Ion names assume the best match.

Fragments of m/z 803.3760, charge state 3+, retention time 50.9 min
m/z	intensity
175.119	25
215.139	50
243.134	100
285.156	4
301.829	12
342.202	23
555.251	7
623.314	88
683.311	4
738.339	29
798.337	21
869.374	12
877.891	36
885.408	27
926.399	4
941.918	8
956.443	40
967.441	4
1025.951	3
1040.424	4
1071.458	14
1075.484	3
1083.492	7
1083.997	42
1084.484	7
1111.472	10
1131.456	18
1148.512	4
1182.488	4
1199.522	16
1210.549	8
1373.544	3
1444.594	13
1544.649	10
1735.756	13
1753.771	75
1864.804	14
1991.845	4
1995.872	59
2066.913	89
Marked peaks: 175.119 -> y1+ | 215.139 -> a2+ | 243.134 -> b2+ | 285.156 -> int(VAN) | 342.202 -> b3+ | 555.251 -> int(PGRED) | 623.314 -> y5+ | 683.311 -> int(PGREDQ) | 738.339 -> y6+ | 885.408 -> y7+ | 956.443 -> y8+ | 1083.492 -> y19++ | 1199.522 -> y10+ | 1735.756 -> y15-H2O+ | 1753.771 -> y15+ | 1864.804 -> y16-NH3+ | 1995.872 -> y17+ | 2066.913 -> y18+
Assignment: LEVANQPGREDQDAFDGYLDR [very strong]
Mods: none; Chemical formula: C102H154N30O38; Theoretical neutral mass: 2407.1040 Da; Precursor mass error: +0.9 ppm; Share of listed intensity explained: 73%; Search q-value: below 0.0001; Neutral mass: 2407.106 Da; Stretches of unproven order: L1-E2, N5-Q6, P7-D11, Q12-D13, G17-D20

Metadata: Biological source: Sordaria macrospora. Proteins were subjected to digestion with trypsin.